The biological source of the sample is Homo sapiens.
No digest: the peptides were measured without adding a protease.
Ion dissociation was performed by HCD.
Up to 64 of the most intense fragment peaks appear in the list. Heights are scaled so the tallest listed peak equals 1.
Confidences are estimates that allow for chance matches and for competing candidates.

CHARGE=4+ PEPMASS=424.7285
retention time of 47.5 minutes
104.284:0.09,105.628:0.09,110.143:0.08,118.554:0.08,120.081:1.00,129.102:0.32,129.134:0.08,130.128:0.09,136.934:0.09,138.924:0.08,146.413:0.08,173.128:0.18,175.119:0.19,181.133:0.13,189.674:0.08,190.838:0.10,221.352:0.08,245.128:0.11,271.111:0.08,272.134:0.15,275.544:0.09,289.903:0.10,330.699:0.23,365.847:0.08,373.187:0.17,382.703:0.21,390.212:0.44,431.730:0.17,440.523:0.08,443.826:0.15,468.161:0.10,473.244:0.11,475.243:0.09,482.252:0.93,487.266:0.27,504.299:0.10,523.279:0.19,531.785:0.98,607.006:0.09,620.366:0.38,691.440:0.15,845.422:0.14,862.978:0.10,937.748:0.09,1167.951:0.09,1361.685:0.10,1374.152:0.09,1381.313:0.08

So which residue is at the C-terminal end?
That is arginine (R).

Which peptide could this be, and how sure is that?
KFNPFVTSDRSKNR [99%]

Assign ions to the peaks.
- imm(F), 120.081
- y1, 175.119
- internal PF, 245.128
- y2-NH3, 272.134
- y5²⁺, 330.699
- b3-NH3, 373.187
- b3, 390.212
- y7²⁺, 431.730
- y8-H2O²⁺, 473.244
- y8²⁺, 482.252
- b4, 487.266
- y9²⁺, 531.785
- y7-NH3, 845.422

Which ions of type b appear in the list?
b3 and b4.